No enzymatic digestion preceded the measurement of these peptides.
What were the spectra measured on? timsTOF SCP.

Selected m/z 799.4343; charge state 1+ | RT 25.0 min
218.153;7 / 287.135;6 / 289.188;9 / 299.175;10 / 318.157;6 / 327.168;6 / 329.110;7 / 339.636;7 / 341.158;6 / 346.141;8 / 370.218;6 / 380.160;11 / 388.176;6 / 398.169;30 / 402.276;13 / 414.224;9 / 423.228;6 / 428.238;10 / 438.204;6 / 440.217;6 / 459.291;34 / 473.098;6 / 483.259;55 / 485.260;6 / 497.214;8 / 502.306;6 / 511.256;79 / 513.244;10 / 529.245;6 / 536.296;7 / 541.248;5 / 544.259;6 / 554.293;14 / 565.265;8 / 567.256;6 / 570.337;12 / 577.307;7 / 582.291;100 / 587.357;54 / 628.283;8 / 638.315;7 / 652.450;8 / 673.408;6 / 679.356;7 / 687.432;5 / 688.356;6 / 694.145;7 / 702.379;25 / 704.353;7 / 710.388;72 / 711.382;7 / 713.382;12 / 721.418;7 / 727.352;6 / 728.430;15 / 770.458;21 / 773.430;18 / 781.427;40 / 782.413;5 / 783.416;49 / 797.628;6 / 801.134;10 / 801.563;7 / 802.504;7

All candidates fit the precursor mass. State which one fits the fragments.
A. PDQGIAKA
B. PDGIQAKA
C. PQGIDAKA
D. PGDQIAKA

Answer: A

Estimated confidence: confident, 99%
Assignments:
m/z 218.153: y2 +KA
m/z 289.188: y3 +A
m/z 402.276: y4 +I
m/z 459.291: y5 +G
m/z 587.357: y6 +Q
m/z 702.379: y7 +D
m/z 398.169: b4
m/z 511.256: b5 +I
m/z 582.291: b6 +A
m/z 710.388: b7 +K
m/z 570.337: y6-NH3
m/z 380.160: b4-H2O
m/z 565.265: b6-NH3
m/z 483.259: a5
m/z 554.293: a6
m/z 781.427: precursor-H2O
m/z 782.413: precursor-NH3
m/z 299.175: int QGI
m/z 711.382: b7 M+1